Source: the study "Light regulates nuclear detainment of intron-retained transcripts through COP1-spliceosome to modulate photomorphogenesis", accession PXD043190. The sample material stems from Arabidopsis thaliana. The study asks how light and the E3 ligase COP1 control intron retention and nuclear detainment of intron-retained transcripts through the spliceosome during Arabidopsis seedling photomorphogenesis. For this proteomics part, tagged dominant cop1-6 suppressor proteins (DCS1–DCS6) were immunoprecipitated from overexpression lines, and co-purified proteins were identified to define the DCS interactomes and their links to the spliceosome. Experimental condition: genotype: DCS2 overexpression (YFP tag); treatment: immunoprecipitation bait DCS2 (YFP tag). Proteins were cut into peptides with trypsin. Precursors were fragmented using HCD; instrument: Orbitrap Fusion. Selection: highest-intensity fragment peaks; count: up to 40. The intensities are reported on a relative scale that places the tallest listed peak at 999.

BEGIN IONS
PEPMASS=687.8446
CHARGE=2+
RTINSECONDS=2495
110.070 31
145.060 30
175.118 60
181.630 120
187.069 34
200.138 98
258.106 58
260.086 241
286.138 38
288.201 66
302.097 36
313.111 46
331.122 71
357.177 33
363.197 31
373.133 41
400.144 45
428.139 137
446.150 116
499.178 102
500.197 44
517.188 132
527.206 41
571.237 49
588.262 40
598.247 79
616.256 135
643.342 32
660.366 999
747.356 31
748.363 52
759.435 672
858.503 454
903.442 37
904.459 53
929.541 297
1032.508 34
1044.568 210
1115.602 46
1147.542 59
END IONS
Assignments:
y1	175.118
y3	363.197
y6	660.366
y7	759.435
y8	858.503
y9	929.541
y10	1044.568
y11	1115.602
b2	145.060
b3	260.086
b4	331.122
b5	446.150
b6	517.188
b7	616.256
y6-NH3	643.342
b4-H2O	313.111
b5-H2O	428.139
b6-H2O	499.178
b7-H2O	598.247
a7	588.262
int DA	187.069
int ADA	258.106
int DAV	286.138
int DAD	302.097
int ADAV	357.177
int DADA	373.133
Putative peptide: SGDADAVVPVTSTR
Confidence: 99%
Alternative assignments: none
Formula: C56H95N17O23 | Calculated monoisotopic mass: 1373.6787 Da | Precursor mass error: -2.9 ppm | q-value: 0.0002 | Neutral mass: 1373.675 Da | Specificity: one end was not made by the enzyme | Order taken from the database: S1-G2, P9-T11, S12-T13